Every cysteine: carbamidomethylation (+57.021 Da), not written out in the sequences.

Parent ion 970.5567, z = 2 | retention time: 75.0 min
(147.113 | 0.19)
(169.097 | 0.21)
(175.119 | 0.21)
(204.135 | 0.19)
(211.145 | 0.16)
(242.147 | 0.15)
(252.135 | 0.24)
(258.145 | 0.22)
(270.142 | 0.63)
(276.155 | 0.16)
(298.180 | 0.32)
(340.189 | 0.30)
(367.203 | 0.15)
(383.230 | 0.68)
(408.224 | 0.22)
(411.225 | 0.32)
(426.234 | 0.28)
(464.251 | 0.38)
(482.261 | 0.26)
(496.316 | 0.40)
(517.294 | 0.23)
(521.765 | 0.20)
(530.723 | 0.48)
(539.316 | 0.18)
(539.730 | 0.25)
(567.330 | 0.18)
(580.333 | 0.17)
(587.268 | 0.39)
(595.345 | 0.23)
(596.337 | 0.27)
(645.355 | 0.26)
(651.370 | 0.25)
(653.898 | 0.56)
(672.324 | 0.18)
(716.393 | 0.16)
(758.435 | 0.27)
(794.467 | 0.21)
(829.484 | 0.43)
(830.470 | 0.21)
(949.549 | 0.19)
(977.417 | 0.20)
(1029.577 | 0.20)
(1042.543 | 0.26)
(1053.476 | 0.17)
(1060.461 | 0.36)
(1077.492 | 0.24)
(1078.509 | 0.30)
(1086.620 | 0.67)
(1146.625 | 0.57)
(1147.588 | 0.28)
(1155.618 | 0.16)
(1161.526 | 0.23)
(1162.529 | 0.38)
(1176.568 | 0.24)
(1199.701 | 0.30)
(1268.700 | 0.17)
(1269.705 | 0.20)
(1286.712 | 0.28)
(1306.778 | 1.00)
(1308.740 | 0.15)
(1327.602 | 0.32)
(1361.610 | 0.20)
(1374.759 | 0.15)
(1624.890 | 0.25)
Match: (+27.99)-QLLLANLPQELLQAYGK
Estimated probability: 40%
Also possible: nothing close
Matched peaks: 147.113 (y1 +K) | 204.135 (y2 +G) | 367.203 (y3 +Y) | 1146.625 (y10) | 270.142 (b2 +(+27.99)-QL) | 383.230 (b3 +L) | 496.316 (b4 +L) | 794.467 (b7 +ANL) | 252.135 (b2-H2O) | 242.147 (a2)

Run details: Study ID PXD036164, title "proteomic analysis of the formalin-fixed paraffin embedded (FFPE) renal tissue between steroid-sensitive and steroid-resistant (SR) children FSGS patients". Species: Homo sapiens. Sample conditions: material: kidney biopsy, formalin-fixed paraffin-embedded; clinical group: focal segmental glomerulosclerosis (children). Digestion of the proteins employed trypsin. Instrument and fragmentation method: Q Exactive HF, HCD.